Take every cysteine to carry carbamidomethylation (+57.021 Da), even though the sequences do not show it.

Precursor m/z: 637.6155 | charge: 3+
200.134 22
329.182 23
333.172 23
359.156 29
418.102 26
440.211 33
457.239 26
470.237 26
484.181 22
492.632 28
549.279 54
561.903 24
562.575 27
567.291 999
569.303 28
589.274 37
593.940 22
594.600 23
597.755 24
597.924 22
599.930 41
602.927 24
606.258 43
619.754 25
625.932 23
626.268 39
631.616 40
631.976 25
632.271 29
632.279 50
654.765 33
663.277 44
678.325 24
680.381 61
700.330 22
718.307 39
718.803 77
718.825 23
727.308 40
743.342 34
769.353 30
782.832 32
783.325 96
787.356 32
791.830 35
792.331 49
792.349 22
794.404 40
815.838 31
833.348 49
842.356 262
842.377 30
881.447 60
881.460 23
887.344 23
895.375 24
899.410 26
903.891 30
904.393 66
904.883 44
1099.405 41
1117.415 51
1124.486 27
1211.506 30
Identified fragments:
| m/z | ion |
|---|---|
| 333.172 | y3+ +EGK |
| 470.237 | y4+ +H |
| 567.291 | y5+ +P |
| 680.381 | y6+ +I |
| 794.404 | y7+ +N |
| 881.447 | y8+ +S |
| 1124.486 | y9+ +Y(+79.97) |
| 1211.506 | y10+ +S |
| 606.258 | y10++ |
| 663.277 | y11++ +N |
| 727.308 | y12++ +Q |
| 791.830 | y13++ +E |
| 842.356 | y14++ +T |
| 561.903 | y14+++ |
| 329.182 | b3+ +NLT |
| 700.330 | b6+ +EQN |
| 787.356 | b7+ +S |
| 1117.415 | b9+ +Y(+79.97)S |
| 549.279 | y5-H2O+ |
| 597.755 | y10-NH3++ |
| 654.765 | y11-NH3++ |
| 718.307 | y12-H2O++ |
| 718.803 | y12-NH3++ |
| 782.832 | y13-H2O++ |
| 783.325 | y13-NH3++ |
| 833.348 | y14-H2O++ |
| 440.211 | b4-H2O+ |
| 769.353 | b7-H2O+ |
| 1099.405 | b9-H2O+ |
| 631.616 | precursor-H2O+++ |
| 359.156 | int TEQ |
| 418.102 | int SY(+79.97)S |
| 792.331 | y13++ iso1 |
Possible sequences:
* NLTEQNSY(+79.97)SNIPHEGK: confident
Modifications: phosphorylation on Y8
Formula: C77H120N23O32P
Calculated monoisotopic mass: 1909.8207 Da
Error: +2.1 ppm
Intensity explained: 73%
Backbone bonds with an ion: 12 of 15
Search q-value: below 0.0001
Neutral mass: 1909.825 Da
Order taken from the database: N1-L2, E14-K16

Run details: The sample comes from Homo sapiens. The sample: strain: HEK293T; material: cell lysate; extract: TiO2 phosphopeptide enrichment. Proteins were proteolysed with trypsin.